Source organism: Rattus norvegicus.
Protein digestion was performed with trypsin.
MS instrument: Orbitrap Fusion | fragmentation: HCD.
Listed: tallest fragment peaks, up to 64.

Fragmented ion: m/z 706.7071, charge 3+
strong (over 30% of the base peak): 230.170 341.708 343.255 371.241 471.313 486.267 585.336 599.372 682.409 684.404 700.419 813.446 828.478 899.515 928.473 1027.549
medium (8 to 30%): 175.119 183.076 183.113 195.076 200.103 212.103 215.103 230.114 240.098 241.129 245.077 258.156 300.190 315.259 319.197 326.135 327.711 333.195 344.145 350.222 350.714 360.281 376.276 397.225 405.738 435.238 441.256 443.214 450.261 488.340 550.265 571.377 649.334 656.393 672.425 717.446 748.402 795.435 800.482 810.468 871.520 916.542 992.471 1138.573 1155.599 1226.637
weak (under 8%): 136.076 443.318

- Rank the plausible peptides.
  * [TMT6plex]-LQQTQAQVDEVVDIM[Oxidation]R: very high

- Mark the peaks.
  471.313 -> b2; 599.372 -> b3; 928.473 -> y8-CH4SO; 371.241 -> y3-CH4SO; 828.478 -> b5; 700.419 -> b4; 585.336 -> y5-CH4SO; 343.255 -> b1; 899.515 -> b6; 813.446 -> y7-CH4SO; 1027.549 -> y9-CH4SO; 684.404 -> y6-CH4SO; 230.170 -> cleaved tag; 486.267 -> y4-CH4SO; 682.409 -> b4-H2O; 175.119 -> y1; 649.334 -> y5; 344.145 -> internal VDE; 435.238 -> y3; 800.482 -> a5; 571.377 -> a3; 550.265 -> y4; 992.471 -> y8; 315.259 -> a1; 672.425 -> a4; 1226.637 -> y11-CH4SO; 1155.599 -> y10-CH4SO; 258.156 -> y2-CH4SO; 443.214 -> internal VDEV; 748.402 -> y6; 810.468 -> b5-H2O; 326.135 -> internal VDE-H2O; 871.520 -> a6; 443.318 -> a2

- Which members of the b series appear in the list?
  b1, b2, b3, b4, b5 and b6.

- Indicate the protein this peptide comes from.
  Vesicle-associated membrane protein 2 (Vamp2, P63045), residues 32 to 47.

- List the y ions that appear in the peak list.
  y1, y3, y4, y5, y6 and y8.

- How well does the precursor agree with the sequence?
  Error +0.2 ppm vs. calculated m/z 706.7069.